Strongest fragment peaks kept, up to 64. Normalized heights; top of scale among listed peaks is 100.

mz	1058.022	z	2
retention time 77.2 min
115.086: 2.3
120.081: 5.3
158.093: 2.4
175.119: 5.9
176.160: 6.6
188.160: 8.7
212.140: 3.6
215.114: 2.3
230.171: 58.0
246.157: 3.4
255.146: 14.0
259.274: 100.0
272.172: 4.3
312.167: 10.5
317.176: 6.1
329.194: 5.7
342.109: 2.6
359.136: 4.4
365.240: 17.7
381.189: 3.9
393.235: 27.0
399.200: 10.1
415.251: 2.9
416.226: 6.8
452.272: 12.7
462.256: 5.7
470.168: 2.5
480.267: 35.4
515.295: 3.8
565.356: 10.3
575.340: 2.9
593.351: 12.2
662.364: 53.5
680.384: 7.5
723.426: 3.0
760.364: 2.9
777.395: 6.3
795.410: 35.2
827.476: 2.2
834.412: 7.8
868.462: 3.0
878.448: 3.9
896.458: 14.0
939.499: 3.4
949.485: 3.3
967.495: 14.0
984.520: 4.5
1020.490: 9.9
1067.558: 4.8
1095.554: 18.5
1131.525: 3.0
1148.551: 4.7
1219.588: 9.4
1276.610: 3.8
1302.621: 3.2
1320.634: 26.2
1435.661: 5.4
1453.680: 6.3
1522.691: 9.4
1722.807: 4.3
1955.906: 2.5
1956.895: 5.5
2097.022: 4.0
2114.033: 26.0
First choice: [+229.1629]-YSISDTAQWGDFVSGPR
Estimated probability: 0.99
Runners-up: none close
Modified residues: a TMT 6/10/11-plex tag on the N-terminus
Monoisotopic mass: 2114.0272 Da
Intensity explained: 72%
Backbone bonds with an ion: 16 of 16
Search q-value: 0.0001
Protein: Ketol-acid reductoisomerase (NADP(+)) (ilvC, P37253)
Position in protein: 248-264
Species: Bacillus subtilis
Order not fixed by the main ion series: none
Fragment annotation:
intact tag	230.171
y6	662.364
b2	480.267
b5	795.410
b1	393.235
y12	1320.634
b8	1095.554
a1	365.240
b7	967.495
y2-NH3	255.146
b6	896.458
a2	452.272
b3	593.351
y3-NH3	312.167
a3	565.356
y4-NH3	399.200
y9	1020.490
y14	1522.691
y11	1219.588
y8	834.412
b4	680.384
y4	416.226
b11	1453.680
y7	777.395
y1	175.119
b2-H2O	462.256
y3	329.194
y13	1435.661
imm F	120.081
a8	1067.558
y10	1148.551
internal-WGD	359.136
y2	272.172
y16	1722.807
b6-H2O	878.448
y5	515.295
a7	939.499
b7-H2O	949.485
y12-H2O	1302.621
a6	868.462
y10-NH3	1131.525
b3-H2O	575.340
y7-NH3	760.364
y1-NH3	158.093

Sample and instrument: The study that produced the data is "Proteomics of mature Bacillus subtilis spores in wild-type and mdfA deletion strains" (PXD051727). Organism of origin: Bacillus subtilis PY79. Experimental condition: strain: PY79; material: mature spores; extract: high pH reversed-phase peptide fraction; fraction: 5. Cleavage enzyme: trypsin. The experiment used Orbitrap Fusion as its mass spectrometer.